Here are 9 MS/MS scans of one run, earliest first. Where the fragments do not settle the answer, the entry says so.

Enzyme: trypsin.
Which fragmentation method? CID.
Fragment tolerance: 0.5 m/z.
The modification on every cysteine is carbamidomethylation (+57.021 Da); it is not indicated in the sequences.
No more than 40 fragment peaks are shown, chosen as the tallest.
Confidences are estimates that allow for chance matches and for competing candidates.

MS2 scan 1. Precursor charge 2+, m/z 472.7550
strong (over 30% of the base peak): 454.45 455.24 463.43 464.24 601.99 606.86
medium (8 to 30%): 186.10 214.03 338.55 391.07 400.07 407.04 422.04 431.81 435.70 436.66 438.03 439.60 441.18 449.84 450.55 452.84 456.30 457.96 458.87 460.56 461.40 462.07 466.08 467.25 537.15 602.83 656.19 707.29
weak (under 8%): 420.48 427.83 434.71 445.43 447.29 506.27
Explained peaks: 506.27 b5; 420.48 y4-H2O; 463.43 prec-H2O^2
What it could be: {"HAEPAPPPK selected as M+1": "high, 90%"}
PTMs: none
Theoretical neutral mass: 942.4923 Da
Neutral mass: 943.495 Da (M+1 peak)

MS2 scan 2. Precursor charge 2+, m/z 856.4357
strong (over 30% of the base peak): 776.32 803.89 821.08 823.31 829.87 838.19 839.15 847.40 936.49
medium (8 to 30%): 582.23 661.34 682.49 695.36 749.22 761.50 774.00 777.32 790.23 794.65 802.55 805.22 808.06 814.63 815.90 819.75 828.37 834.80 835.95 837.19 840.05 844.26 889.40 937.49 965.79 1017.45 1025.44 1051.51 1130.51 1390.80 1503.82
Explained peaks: 661.34 y7; 776.32 y8 +N(deam); 889.40 y9 +I; 1017.45 y10 +Q; 1130.51 y11 +I; 1390.80 y13 +ME; 1503.82 y14 +L; 821.08 y15^2 +H; 582.23 b5; 695.36 b6 +I; 823.31 b7 +Q; 936.49 b8 +I; 1051.51 b9 +N(deam); 847.40 prec-H2O^2; 777.32 y8 isotope; 937.49 b8 isotope
What it could be: {"AHLMEIQIN(deam)GGTIADK": "very high, 99%"}
PTMs: deamidation on N9
Theoretical neutral mass: 1710.8611 Da
Neutral mass: 1710.857 Da

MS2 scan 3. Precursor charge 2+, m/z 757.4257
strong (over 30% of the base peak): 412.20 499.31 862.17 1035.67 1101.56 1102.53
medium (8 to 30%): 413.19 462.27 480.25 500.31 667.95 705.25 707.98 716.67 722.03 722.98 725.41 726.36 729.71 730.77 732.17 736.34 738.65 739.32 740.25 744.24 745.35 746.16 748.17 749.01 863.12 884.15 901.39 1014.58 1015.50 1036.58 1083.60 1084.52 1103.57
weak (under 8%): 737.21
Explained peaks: 412.20 y4; 499.31 y5 +S; 725.41 y7 +LI; 901.39 b8; 1014.58 b9 +I; 1101.56 b10 +S; 1083.60 b10-H2O; 1084.52 b10-NH3; 748.17 prec-H2O^2; 413.19 y4 isotope; 500.31 y5 isotope; 1102.53 b10 isotope
What it could be: {"FVNDLQALISPPAK selected as M+1": "moderate, 70%"}
Neutral mass: 1512.837 Da (M+1 peak)

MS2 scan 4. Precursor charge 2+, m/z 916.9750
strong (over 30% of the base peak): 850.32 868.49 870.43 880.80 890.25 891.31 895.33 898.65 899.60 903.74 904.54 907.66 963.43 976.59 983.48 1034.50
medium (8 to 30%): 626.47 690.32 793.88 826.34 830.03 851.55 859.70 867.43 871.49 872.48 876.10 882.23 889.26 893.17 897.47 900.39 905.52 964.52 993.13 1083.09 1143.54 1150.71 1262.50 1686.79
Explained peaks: 690.32 y6; 850.32 y7 +C; 963.43 y8 +L; 1034.50 y9 +A; 1262.50 y11 +DI; 870.43 b9; 983.48 b10 +L; 1143.54 b11 +C; 1686.79 b16; 907.66 prec-H2O^2; 871.49 b9 isotope; 964.52 y8 isotope
What it could be: {"SAEVIADIALCPFEAVK": "high, 90%"}
PTMs: only the fixed ones
Theoretical neutral mass: 1831.9390 Da
Neutral mass: 1831.935 Da

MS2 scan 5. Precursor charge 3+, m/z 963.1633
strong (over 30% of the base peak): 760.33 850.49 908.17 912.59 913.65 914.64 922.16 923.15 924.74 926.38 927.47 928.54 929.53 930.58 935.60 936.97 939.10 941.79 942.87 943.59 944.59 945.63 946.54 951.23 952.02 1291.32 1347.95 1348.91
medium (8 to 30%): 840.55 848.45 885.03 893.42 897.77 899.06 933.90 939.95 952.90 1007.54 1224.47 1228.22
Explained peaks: 848.45 y8; 945.63 y9 +P; 951.23 y19^2; 893.42 y18-H2O^2; 946.54 y9 isotope
What it could be: {"MASQEKPITPSPSPPAPPQPPPPEGVPR selected as M+1": "very low, 20%", "VVQLVNTTSDEELLSQGLSLNDDLQR selected as M+1": "very low, 15%"}
Neutral mass: 2886.468 Da (M+1 peak)

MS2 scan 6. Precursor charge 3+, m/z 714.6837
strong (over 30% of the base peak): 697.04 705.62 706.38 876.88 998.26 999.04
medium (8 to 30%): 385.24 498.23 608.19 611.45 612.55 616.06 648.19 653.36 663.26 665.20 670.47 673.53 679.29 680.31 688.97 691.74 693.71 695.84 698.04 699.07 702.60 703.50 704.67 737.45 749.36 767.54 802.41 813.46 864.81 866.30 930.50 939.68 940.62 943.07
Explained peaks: 608.19 y6; 737.45 y7 +E; 876.88 b16^2; 998.26 b19^2 +SGV
What it could be: {"VYGLN(deam)EIQAGEMVEFASGVK": "very low, 35%", "VYGLNEIQ(deam)AGEMVEFASGVK": "very low, 15%"}
Neutral mass: 2141.029 Da

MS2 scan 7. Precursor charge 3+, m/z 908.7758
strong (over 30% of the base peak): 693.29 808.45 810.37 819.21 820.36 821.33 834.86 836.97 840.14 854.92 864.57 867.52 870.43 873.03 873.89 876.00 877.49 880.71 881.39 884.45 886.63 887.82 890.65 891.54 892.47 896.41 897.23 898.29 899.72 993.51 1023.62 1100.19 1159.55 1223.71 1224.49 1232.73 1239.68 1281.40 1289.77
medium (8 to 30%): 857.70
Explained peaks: 864.57 y8; 993.51 y9 +E; 1239.68 y11 +M(ox)V; 840.14 y15^2; 896.41 y16^2 +I; 693.29 b13^2; 1023.62 b19^2; 1232.73 b23^2
What it could be: {"VQTDESTGNILNLVM(ox)VEADEGTMLK selected as M+1": "low, 45%", "VQTDESTGNILNLVMVEADEGTM(ox)LK selected as M+1": "very low, 10%"}
Neutral mass: 2723.306 Da (M+1 peak)

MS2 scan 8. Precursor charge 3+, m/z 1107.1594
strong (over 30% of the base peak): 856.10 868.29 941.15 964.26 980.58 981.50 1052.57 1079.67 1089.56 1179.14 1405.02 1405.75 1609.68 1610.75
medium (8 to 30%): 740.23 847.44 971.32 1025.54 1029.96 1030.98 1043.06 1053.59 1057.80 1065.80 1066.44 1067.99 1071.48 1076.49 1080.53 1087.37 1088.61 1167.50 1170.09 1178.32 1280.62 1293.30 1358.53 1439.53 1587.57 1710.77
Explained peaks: 740.23 y5; 868.29 y6 +Q; 1052.57 y8 +AL; 1167.50 y9 +D; 1280.62 y10 +L; 1710.77 y14; 856.10 y14^2; 941.15 y16^2 +GL; 1405.02 y25^2; 964.26 b8; 1079.67 b9 +N(deam); 1439.53 b13; 1609.68 b15 +GL; 1587.57 b28^2; 1067.99 b20-H2O^2; 1053.59 y8 isotope; 1080.53 b9 isotope; 1610.75 b15 isotope
What it could be: {"M(ox)SFEPQDLN(deam)GDTSGLGPFELDALQDWEYK": "moderate, 75%"}
Neutral mass: 3318.456 Da

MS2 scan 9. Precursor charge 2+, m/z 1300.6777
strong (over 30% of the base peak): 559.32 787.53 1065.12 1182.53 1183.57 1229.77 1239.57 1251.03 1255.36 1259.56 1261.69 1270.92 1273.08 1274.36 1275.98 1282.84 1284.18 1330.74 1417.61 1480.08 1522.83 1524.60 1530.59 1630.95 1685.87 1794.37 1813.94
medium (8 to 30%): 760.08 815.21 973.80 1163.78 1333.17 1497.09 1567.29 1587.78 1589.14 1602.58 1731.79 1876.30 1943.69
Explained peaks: 559.32 y5; 787.53 y7 +EV; 973.80 y9 +GE; 1330.74 y12 +ELD; 1417.61 y13 +S; 1587.78 y15 +AV; 1182.53 b12; 1183.57 b12 isotope
What it could be: {"NVEDSLVLAAAVSELDGEEVASLLR selected as M+1": "high, 85%"}
PTMs: none
Theoretical neutral mass: 2598.3388 Da
Neutral mass: 2599.341 Da (M+1 peak)